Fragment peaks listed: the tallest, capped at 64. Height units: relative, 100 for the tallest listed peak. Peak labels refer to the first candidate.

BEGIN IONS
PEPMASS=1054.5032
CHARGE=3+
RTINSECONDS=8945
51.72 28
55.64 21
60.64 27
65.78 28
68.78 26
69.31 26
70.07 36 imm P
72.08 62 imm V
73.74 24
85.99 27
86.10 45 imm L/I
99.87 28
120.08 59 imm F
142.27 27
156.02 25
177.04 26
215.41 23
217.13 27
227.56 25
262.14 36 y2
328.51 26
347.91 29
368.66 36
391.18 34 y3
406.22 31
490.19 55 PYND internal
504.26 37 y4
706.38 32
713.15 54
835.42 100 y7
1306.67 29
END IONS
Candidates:
#1 VTGFSNSEEAQTPYNDFVNILPFSLEDK: 60%
Neutral mass: 3160.488 Da

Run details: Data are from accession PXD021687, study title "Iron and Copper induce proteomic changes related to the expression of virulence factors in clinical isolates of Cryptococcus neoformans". Sample: Cryptococcus neoformans VNI. Sample details: strain: clinical isolate 2807 (VNI); material: cytoplasmic protein extract of yeast cells; medium: minimal medium. Digestion was done with trypsin. The data come from Q Exactive HF.